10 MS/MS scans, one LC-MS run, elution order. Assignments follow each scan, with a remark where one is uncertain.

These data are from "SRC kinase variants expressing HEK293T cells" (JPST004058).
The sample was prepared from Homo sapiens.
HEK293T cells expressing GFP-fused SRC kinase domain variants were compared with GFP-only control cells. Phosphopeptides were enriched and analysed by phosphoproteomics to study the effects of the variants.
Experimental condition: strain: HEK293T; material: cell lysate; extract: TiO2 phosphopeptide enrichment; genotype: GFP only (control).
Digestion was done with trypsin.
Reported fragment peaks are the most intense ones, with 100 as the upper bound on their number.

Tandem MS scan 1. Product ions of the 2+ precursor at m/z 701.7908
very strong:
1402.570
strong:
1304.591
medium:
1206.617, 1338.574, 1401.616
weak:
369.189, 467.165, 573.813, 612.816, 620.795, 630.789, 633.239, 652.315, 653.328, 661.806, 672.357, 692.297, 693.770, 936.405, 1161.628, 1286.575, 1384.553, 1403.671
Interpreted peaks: 369.19: b3-98, 467.17: b3, 633.24: b5-98, 672.36: y5, 936.41: y7, 1402.57: parent
Sequences that fit:
- RET[+79.9663]PS[+79.9663]PRPM[+15.9949]R (confidence 60%)
Precursor neutral mass: 1401.567 Da

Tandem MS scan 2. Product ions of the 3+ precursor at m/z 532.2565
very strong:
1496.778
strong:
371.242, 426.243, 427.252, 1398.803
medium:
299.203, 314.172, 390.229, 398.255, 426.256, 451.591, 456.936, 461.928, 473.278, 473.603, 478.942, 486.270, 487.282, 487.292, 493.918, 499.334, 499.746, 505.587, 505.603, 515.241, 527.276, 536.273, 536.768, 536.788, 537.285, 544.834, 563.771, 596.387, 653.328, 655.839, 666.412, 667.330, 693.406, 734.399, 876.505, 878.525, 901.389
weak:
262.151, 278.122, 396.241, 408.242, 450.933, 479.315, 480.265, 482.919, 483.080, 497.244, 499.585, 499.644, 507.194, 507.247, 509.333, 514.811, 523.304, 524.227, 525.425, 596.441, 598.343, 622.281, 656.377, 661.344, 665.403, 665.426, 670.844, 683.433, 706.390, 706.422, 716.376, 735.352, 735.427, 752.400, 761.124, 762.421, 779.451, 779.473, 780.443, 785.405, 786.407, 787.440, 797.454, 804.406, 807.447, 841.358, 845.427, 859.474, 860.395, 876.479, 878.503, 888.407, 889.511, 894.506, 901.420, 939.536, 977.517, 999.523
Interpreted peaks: 262.15: b5-98^2+, 371.24: y3, 390.23: y7-98^2+, 426.24: b4-98, 487.28: y9-98^2+, 499.33: y4, 507.19: b4-17, 523.30: b5-98, 524.23: b4, 527.28: y9-18^2+, 536.27: y9^2+, 563.77: b10-98^2+, 596.39: y5, 665.40: y6-98, 670.84: y12-98^2+, 734.40: b7-98, 779.45: y7-98, 860.40: y7-17, 876.51: y8-98, 901.39: b8-98
Sequences that fit:
- RS[+79.9663]SLPPNS[+79.9663]PKPVR (confidence 60%)
- RSS[+79.9663]LPPNS[+79.9663]PKPVR (confidence 40%)
Localization is not certain.
Precursor neutral mass: 1593.748 Da

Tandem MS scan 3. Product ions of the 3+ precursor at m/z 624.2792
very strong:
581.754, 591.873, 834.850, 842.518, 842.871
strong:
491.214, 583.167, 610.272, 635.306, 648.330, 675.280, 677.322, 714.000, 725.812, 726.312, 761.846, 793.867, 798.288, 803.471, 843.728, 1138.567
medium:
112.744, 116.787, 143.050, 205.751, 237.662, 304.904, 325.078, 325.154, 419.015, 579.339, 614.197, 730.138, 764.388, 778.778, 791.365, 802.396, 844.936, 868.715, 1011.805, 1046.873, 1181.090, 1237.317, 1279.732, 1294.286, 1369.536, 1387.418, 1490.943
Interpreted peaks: 635.31: y11^2+, 725.81: y12^2+, 726.31: y12^2+ isotope, 793.87: y14-98^2+, 842.87: y14^2+, 1138.57: y10
Sequences that fit:
- SVYAT[+79.9663]MGDHENRSPVK (confidence 80%)
- SVY[+79.9663]ATMGDHENRSPVK (confidence 5%)
Localization is not certain.
Precursor neutral mass: 1869.816 Da

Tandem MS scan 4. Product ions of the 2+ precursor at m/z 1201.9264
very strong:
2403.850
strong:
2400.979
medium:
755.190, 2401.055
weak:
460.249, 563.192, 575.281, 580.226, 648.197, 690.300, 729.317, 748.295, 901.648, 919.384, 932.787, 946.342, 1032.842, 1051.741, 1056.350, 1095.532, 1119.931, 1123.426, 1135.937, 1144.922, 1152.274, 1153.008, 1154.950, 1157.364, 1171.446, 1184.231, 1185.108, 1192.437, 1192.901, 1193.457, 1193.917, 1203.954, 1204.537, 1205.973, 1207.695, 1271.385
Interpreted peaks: 460.25: y4, 575.28: y5, 690.30: y6, 1123.43: y10, 1192.44: y11-98, 1192.90: parent-18^2+
Sequences that fit:
- ESSITSC[+57.0215]C[+57.0215]STS[+79.9663]SC[+57.0215]DADDEGVR (confidence 40%)
- ESSITSC[+57.0215]C[+57.0215]S[+79.9663]TSSC[+57.0215]DADDEGVR (confidence 15%)
- ESSITSC[+57.0215]C[+57.0215]ST[+79.9663]SSC[+57.0215]DADDEGVR (confidence 15%)
- ESSITS[+79.9663]C[+57.0215]C[+57.0215]STSSC[+57.0215]DADDEGVR (confidence 5%)
Localization is not certain.
Precursor neutral mass: 2401.838 Da

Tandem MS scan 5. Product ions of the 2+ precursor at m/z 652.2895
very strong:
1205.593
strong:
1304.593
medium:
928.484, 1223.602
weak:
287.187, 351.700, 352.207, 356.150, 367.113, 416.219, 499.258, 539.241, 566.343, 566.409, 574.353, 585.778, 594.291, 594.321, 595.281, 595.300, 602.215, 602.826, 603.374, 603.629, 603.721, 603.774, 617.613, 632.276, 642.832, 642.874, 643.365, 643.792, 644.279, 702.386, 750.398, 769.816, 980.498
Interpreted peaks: 351.70: y5^2+, 416.22: y6^2+, 499.26: y8-98^2+, 539.24: y8-18^2+, 702.39: y5, 928.48: y7
Sequences that fit:
- [-17.0265]-QPS[+79.9663]PEEIRER (confidence 90%)
Precursor mass error: +3.0 ppm
Precursor neutral mass: 1302.564 Da

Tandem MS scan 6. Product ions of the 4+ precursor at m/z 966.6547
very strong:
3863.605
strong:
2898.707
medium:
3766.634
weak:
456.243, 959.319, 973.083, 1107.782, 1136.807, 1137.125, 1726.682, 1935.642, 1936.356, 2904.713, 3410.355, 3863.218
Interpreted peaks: none
Sequences that fit: no reliable match
Precursor neutral mass: 3862.590 Da

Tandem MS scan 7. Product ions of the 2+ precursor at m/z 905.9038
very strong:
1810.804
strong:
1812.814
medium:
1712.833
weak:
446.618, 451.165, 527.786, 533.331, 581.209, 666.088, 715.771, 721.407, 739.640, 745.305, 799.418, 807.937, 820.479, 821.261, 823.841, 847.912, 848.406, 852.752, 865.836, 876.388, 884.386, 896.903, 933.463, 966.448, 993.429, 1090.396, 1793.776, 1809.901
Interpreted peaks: 533.33: y5, 721.41: y7, 820.48: y8, 823.84: b15-18^2+, 896.90: parent-18^2+, 1090.40: b9, 1810.80: parent
Sequences that fit:
- RS[+79.9663]SS[+79.9663]ELNGVSTTSVVK (confidence 20%)
- RSS[+79.9663]S[+79.9663]ELNGVSTTSVVK (confidence 20%)
- RS[+79.9663]S[+79.9663]SELNGVSTTSVVK (confidence 15%)
Localization is not certain.
Precursor neutral mass: 1809.793 Da

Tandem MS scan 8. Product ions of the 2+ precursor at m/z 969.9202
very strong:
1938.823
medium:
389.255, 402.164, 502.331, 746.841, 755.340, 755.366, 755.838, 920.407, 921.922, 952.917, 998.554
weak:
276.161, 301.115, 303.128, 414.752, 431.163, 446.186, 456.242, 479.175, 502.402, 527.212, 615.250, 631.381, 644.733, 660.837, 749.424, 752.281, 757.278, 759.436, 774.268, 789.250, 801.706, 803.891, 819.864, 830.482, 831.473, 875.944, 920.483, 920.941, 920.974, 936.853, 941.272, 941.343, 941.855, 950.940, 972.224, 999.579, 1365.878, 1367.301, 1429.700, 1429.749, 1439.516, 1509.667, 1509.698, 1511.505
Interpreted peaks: 276.16: y2, 301.12: b3, 389.26: y3, 502.33: y4, 527.21: b5, 631.38: y5, 746.84: y13-17^2+, 755.34: y13^2+, 755.84: y13^2+ isotope, 759.44: y6, 774.27: b7, 819.86: y14^2+, 830.48: y7, 920.94: parent-98^2+, 941.27: b8, 998.55: y9, 1509.67: y13, 1938.82: parent
Sequences that fit:
- ADNEPSC[+57.0215]S[+79.9663]PAAQELLTR (confidence 98%)
Precursor mass error: +3.5 ppm
Precursor neutral mass: 1937.826 Da

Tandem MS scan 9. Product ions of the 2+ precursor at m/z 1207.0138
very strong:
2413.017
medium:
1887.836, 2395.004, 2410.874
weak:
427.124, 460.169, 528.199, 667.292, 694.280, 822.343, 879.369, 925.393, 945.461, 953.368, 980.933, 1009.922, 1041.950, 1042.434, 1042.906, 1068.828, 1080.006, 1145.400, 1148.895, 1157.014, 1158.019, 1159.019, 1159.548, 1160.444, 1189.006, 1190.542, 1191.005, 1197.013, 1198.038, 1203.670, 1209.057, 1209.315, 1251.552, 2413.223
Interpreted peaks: 694.28: b7, 822.34: b8, 1080.01: y20^2+, 1158.02: parent-98^2+, 1251.55: y10, 1887.84: y17, 2413.02: parent
Sequences that fit:
- S[+79.9663]STVAPAQPDGAESEWTDVETR (confidence 40%)
- SS[+79.9663]TVAPAQPDGAESEWTDVETR (confidence 15%)
- SST[+79.9663]VAPAQPDGAESEWTDVETR (confidence 5%)
Localization is not certain.
Precursor neutral mass: 2412.013 Da

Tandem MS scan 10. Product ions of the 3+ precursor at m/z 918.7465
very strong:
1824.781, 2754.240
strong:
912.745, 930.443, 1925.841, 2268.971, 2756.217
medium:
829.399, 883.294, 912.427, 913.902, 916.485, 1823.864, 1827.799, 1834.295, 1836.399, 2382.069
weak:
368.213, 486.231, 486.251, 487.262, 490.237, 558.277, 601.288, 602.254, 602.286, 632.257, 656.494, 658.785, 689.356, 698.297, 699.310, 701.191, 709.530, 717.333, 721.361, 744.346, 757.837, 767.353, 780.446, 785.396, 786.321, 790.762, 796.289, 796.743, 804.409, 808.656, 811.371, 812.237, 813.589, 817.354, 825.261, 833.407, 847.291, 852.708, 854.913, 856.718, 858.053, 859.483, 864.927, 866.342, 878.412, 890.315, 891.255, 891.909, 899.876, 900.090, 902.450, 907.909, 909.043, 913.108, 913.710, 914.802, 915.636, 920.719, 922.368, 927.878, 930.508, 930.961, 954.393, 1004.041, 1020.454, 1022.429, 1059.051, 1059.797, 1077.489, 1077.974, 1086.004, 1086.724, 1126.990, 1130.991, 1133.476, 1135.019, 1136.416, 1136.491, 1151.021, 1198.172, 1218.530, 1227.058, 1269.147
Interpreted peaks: 486.25: b5, 490.24: y5, 601.29: b6, 698.30: b7-18, 811.37: b8-18, 829.40: b8, 856.72: y25^3+, 902.45: a9, 912.43: b9-18, 912.75: parent-18^3+, 930.44: b9, 1077.49: y21^2+, 1086.00: y22-98^2+, 1218.53: y24-17^2+, 1227.06: y24^2+, 1824.78: y18, 1925.84: y19, 2268.97: y22, 2382.07: y23, 2754.24: parent
Sequences that fit:
- SVDALDDLTPPSTAESGSRS[+79.9663]PTSNGGR (confidence 55%)
- SVDALDDLTPPSTAESGSRSPT[+79.9663]SNGGR (confidence 10%)
- SVDALDDLTPPSTAESGS[+79.9663]RSPTSNGGR (confidence 10%)
- SVDALDDLTPPSTAES[+79.9663]GSRSPTSNGGR (confidence 5%)
Localization is not certain.
Precursor neutral mass: 2753.218 Da